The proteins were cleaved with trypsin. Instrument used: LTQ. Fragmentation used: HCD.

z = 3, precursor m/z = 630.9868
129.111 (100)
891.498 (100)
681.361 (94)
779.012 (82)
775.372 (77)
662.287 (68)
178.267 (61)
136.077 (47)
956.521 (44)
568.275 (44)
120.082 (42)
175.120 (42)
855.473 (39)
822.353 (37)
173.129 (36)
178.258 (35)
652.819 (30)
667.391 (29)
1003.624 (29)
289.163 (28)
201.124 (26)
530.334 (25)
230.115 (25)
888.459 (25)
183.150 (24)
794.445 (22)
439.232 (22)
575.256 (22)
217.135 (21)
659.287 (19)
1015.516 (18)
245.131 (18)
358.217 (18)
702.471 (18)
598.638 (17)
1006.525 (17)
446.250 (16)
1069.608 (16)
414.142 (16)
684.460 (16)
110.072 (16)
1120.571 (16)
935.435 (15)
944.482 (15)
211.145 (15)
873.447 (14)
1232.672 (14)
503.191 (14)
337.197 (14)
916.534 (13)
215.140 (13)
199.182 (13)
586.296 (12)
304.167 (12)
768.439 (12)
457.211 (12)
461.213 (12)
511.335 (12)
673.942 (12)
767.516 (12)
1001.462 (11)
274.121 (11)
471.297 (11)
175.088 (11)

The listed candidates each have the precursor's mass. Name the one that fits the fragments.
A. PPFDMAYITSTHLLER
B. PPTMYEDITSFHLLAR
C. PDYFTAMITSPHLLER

Which one? A, PPFDMAYITSTHLLER.

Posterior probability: 0.99
Assignments:
110.072	immonium H
120.082	immonium F
136.077	immonium Y
175.120	y1
304.167	y2
439.232	internal-STHL
457.211	b4
530.334	y4
598.638	y15+++
659.287	b6
667.391	y5
768.439	y6
822.353	b7
855.473	y7
888.459	y15-H2O++
935.435	b8
956.521	y8
1069.608	y9
1232.672	y10